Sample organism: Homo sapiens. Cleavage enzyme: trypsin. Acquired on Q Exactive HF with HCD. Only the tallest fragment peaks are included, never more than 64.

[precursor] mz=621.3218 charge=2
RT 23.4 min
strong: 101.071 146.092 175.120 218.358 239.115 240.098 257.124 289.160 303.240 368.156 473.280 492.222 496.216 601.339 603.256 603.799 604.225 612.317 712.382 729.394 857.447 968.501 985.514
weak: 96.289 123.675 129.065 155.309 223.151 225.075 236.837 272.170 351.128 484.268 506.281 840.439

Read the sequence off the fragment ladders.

The neutral mass is 1240.629 Da for the 2+ precursor at m/z 621.3218.

y ladder as read from the C-terminus, with water plus a proton (19.018) as the base:
y1 175.120: +156.102 = R
y(n) 289.160: +114.040 = possibly N, or G + G
y(n) 473.280: +184.120 = possibly A + L/I (order not shown)
y(n) 601.339: +128.059 = Q
y(n) 729.394: +128.055 = Q
y(n) 857.447: +128.053 = Q
y(n) 985.514: +128.067 = Q
Remainder from the last y ion to MH+: 256.12 = possibly Q + Q

Putting the steps together: [256.12]QQQQ[184.120][114.040]R. This is not a full sequence.

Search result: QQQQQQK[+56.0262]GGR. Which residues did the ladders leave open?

256.12: QQ, 256.117 by calculation
184.120: K[+56.0262], 184.121 by calculation
114.040: GG, 114.043 by calculation
Its calculated mass is 1240.627 Da, and the precursor gives 1240.629.

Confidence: 0.90
Annotation:
y1: 175.120
y3: 289.160
y4: 473.280
y5: 601.339
y6: 729.394
y7: 857.447
y8: 985.514
b2: 257.124
y7-NH3: 840.439
b2-H2O: 239.115
b2-NH3: 240.098
b3-NH3: 368.156
b4-NH3: 496.216
a1: 101.071
precursor-H2O++: 612.317